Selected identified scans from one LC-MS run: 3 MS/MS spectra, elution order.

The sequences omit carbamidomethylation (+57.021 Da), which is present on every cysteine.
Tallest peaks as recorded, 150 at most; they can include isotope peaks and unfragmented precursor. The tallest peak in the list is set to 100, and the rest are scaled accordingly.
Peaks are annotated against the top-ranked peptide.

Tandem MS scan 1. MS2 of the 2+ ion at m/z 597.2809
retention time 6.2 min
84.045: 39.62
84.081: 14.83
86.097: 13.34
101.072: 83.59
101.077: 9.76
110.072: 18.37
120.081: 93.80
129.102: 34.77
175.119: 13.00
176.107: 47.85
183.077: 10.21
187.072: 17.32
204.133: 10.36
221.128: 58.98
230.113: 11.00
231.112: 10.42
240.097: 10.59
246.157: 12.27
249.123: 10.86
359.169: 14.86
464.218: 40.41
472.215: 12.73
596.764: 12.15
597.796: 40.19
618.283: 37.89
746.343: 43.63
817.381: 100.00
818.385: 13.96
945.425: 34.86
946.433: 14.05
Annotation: 84.045 imm(E-H2O) | 101.072 imm(Q) | 120.081 imm(F) | 175.119 y(1) | 221.128 a(2) | 230.113 int TQ | 231.112 b(2)-H2O | 246.157 y(2) | 249.123 b(2) | 359.169 b(3)-H2O | 464.218 y(8)-H2O 2+ | 472.215 y(4)-H2O | 618.283 y(5) | 746.343 y(6) | 817.381 y(7) | 818.385 y(7) iso1
Proposed peptides:
1. FTQAQQDEAR - very high, 99%
Species: Myxococcus xanthus; Order taken from the database: F1-T2, Q6-E8

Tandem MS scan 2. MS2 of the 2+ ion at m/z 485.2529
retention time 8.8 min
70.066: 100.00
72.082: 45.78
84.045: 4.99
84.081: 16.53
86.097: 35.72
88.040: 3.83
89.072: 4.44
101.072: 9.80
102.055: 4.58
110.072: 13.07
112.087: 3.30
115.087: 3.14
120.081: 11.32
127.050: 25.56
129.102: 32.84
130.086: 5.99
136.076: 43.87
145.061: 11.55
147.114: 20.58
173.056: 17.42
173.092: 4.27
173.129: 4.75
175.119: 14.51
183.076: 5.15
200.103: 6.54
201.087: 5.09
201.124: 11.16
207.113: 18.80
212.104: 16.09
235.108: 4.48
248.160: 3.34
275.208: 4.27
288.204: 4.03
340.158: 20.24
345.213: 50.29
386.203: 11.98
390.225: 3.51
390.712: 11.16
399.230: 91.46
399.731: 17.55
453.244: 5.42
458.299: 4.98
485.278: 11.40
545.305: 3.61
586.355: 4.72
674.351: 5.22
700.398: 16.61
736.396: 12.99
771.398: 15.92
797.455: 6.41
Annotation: 70.066 imm(P) | 84.045 imm(Q-NH3) | 84.081 imm(K-NH3) | 86.097 imm(L/I) | 88.040 imm(D) | 101.072 imm(Q) | 129.102 y(1)-H2O | 130.086 y(1)-NH3 | 145.061 a(2) | 147.114 y(1) | 173.056 b(2) | 212.104 int PN | 248.160 y(2) | 345.213 y(3) | 390.225 y(7)-H2O 2+ | 390.712 y(7)-NH3 2+ | 399.230 y(7) 2+ | 399.731 y(7) 2+ iso1 | 453.244 int PNQI | 458.299 y(4) | 586.355 y(5) | 700.398 y(6) | 797.455 y(7)
Proposed peptides:
1. GDPNQIPTK - very high, 99%
Species: Myxococcus xanthus; Order taken from the database: G1-D2

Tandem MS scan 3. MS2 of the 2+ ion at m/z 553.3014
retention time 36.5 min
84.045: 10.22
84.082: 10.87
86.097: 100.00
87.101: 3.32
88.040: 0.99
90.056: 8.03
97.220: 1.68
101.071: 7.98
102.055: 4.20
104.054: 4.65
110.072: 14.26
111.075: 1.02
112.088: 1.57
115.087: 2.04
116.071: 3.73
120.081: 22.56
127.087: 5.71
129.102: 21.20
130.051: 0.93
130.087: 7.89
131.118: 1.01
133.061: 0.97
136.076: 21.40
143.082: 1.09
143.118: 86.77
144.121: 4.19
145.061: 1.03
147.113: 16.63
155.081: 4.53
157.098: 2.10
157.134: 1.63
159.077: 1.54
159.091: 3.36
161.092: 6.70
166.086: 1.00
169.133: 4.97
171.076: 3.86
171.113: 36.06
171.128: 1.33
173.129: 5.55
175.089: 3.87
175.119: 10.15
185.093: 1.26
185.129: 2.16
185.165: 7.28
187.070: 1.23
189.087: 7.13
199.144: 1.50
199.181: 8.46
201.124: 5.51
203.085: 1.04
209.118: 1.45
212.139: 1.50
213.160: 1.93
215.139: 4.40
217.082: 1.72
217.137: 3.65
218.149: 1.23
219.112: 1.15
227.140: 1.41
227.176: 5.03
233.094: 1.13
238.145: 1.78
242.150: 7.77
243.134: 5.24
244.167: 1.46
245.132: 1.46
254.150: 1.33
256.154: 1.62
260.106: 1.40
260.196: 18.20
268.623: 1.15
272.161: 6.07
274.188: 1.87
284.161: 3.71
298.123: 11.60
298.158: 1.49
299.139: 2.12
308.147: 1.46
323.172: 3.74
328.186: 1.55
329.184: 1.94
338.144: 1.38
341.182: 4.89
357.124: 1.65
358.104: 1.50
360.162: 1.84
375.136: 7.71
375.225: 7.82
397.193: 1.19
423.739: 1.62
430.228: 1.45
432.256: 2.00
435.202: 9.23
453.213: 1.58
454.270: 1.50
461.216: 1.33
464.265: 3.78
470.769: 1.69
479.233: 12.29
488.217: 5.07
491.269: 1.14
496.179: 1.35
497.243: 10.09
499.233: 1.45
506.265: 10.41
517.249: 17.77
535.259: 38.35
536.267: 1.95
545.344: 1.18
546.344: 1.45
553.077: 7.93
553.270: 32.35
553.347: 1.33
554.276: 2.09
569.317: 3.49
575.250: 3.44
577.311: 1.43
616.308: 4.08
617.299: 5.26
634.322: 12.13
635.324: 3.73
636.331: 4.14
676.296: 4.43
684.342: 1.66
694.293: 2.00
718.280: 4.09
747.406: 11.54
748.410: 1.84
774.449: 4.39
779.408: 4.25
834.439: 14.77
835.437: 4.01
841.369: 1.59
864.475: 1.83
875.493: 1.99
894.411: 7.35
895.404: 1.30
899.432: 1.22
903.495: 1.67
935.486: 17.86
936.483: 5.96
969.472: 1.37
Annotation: 84.045 imm(Q-NH3) | 84.082 imm(K-NH3) | 86.097 imm(L/I) | 87.101 imm(L/I) iso1 | 88.040 imm(D) | 101.071 imm(Q) | 104.054 imm(M) | 129.102 y(1)-H2O | 130.087 y(1)-NH3 | 143.118 a(2) | 144.121 a(2) iso1 | 147.113 y(1) | 161.092 int TS-CO | 171.076 int TS-H2O | 171.113 b(2) | 173.129 int SI-CO | 189.087 int TS | 201.124 int SI | 215.139 int IT | 242.150 int IQ | 244.167 a(3) | 254.150 b(3)-H2O | 260.106 int QM | 260.196 y(2) | 272.161 b(3) | 329.184 int SIQ | 341.182 b(4)-H2O | 375.136 int QMD | 375.225 y(3) | 430.228 int TSIQ | 454.270 b(5)-H2O | 488.217 int IQMD | 506.265 y(4) | 616.308 y(5)-H2O | 617.299 y(5)-NH3 | 634.322 y(5) | 635.324 y(5) iso1 | 747.406 y(6) | 748.410 y(6) iso1 | 834.439 y(7) | 835.437 y(7) iso1 | 935.486 y(8) | 936.483 y(8) iso1
Proposed peptides:
1. GITSIQMDIK - very high, 99%
Species: Myxococcus xanthus; Order taken from the database: G1-I2

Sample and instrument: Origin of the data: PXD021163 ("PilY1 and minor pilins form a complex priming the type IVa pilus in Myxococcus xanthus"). The biological source of the sample is Myxococcus xanthus DK 1622. The study asks how PilY1 and four minor pilins contribute to type IVa pilus extension in Myxococcus xanthus. Label-free proteomics was used on whole-cell extracts of cells grown on CTT agar and on pull-downs of tagged PilY1.3 or PilW3 against tagged GFP controls, to find interaction partners within the pilus machine. Sample details: strain: DK1622 derivative. Protease for the digest: trypsin. These spectra were measured on Q Exactive.